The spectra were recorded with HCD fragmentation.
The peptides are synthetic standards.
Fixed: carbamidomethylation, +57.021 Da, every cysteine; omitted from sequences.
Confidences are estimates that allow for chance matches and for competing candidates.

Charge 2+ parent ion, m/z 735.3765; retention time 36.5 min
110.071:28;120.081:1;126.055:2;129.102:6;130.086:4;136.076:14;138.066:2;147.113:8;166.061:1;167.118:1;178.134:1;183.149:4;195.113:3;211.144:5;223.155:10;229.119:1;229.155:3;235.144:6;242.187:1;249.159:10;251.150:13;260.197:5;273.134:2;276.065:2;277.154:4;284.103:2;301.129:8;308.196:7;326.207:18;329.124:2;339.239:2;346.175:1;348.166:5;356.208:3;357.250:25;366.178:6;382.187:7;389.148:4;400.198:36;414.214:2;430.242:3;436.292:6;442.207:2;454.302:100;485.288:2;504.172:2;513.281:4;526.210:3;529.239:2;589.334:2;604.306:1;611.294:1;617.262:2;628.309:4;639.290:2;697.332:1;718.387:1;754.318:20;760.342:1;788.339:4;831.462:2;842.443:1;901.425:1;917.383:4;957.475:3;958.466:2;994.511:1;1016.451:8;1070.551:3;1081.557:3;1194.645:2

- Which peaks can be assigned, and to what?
  110.071	immonium H
129.102	y1-18
130.086	y1-17
136.076	immonium Y
147.113	y1
167.118	int PP-28
183.149	int PL-28
195.113	int PP
211.144	int PL
223.155	int HL-28
229.119	int LD
235.144	a2
242.187	y2-18
251.150	int HL
260.197	y2
273.134	int YH-28
276.065	int DC
301.129	int YH
308.196	int PPL
339.239	y3-18
357.250	y3
366.178	int HLD
382.187	b3-18
389.148	int LDC
400.198	b3
414.214	int YHL
436.292	y4-18
442.207	b7-18^2
454.302	y4
485.288	a4
513.281	b4
526.210	int HLDC
529.239	int YHLD
604.306	y10^2
628.309	b5
760.342	a6
788.339	b6
842.443	y7
901.425	b7
957.475	y8
1016.451	b8
1070.551	y9

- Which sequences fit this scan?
  VYHLDCLDPPLK
Confidence in the match: very high, 99%

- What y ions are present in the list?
  y1, y2, y3, y4, y7, y8, y9 and y10.

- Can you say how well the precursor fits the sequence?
  The calculated m/z is 735.3765, so the error is 0.0 ppm.

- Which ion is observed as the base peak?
  Identity of m/z 454.302: y4 - the last 4 residues (PPLK), charge 1+.

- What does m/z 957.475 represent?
  At m/z 957.475: y8, corresponding to the last 8 residues (DCLDPPLK), charge 1+.